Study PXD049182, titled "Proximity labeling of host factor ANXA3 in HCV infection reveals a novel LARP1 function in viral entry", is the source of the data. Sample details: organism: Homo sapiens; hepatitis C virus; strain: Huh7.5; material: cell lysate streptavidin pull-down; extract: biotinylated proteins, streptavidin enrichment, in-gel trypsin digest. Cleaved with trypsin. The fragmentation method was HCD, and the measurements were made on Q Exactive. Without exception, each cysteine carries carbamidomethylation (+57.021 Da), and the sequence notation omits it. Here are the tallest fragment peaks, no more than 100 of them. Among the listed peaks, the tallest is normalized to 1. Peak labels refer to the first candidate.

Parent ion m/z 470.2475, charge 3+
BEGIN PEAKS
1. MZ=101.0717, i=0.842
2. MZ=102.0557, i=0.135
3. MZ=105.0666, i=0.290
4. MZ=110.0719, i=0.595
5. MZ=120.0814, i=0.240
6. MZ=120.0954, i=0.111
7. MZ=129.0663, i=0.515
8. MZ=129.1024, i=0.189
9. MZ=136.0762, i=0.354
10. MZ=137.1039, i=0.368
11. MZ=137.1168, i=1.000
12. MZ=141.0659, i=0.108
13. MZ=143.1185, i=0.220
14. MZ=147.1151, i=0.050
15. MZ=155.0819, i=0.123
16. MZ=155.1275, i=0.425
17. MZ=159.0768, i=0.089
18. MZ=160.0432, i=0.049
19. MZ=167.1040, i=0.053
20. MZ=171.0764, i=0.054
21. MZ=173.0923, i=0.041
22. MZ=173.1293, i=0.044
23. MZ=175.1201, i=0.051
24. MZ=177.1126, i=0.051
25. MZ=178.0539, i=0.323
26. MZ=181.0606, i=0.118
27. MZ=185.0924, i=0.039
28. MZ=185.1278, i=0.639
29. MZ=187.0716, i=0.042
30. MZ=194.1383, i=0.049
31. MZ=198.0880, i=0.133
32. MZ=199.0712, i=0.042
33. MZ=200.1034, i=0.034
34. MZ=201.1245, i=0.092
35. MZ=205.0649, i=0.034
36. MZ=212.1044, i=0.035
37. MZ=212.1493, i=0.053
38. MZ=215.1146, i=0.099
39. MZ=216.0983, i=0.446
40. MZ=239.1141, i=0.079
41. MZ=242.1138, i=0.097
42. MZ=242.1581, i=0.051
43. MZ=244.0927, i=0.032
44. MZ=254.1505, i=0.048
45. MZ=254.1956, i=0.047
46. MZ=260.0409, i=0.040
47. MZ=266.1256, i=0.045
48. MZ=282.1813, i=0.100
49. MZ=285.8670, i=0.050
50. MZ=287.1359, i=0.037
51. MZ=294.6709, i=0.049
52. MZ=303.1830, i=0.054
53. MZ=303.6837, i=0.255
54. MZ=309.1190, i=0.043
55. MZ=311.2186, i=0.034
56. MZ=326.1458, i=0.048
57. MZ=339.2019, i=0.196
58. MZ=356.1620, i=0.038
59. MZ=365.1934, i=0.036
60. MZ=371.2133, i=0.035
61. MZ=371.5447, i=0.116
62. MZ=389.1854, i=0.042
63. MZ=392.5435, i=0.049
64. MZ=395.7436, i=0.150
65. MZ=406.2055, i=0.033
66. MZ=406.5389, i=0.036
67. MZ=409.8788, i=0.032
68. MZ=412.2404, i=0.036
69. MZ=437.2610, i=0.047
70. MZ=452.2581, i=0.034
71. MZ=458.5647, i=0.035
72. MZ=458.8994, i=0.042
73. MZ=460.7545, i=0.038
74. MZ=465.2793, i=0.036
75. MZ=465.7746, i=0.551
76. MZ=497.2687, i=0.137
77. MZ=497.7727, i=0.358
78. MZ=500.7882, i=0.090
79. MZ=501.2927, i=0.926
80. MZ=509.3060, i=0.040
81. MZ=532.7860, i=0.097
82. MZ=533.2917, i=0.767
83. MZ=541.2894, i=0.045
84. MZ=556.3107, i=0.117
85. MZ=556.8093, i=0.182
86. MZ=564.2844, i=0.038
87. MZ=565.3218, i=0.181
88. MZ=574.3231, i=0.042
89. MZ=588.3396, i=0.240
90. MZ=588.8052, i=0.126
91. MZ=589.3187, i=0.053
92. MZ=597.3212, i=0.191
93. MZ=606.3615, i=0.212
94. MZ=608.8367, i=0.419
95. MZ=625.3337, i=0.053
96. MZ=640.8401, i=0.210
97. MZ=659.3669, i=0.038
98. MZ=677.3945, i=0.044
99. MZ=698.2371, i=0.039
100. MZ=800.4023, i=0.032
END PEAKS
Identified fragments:
- 101.0717: a2
- 129.0663: b2
- 185.1278: y1
- 198.0880: b3-H2O
- 216.0983: b3
- 282.1813: internal LAP
- 287.1359: internal ASQ
- 303.6837: y5++
- 326.1458: b4-H2O
- 339.2019: y6++
- 389.1854: internal AGM[Oxidation]L
- 395.7436: y7++
- 465.7746: y9-CH4SO++
- 497.7727: y9++
- 501.2927: y10-CH4SO++
- 509.3060: y4
- 533.2917: y10++
- 565.3218: y11-CH4SO++
- 588.8052: y11-NH3++
- 597.3212: y11++
- 606.3615: y5
- 608.8367: y12-CH4SO++
- 640.8401: y12++
- 677.3945: y6
Interpretation: GASQAGM[Oxidation]LAPGTR[Label:13C(6)15N(4)]R[Label:13C(6)15N(4)] (prob. 99%)
Modified residues: oxidation on M7, a heavy SILAC label on R13 and a heavy SILAC label on R14 | Calculated monoisotopic mass: 1407.7156 Da | Precursor mass error: +3.6 ppm | Share of listed intensity explained: 48% | Bond coverage: 9 of 13 | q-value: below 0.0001 | Protein match: Calponin-3 (CNN3, Q15417) | Measured neutral mass: 1407.721 Da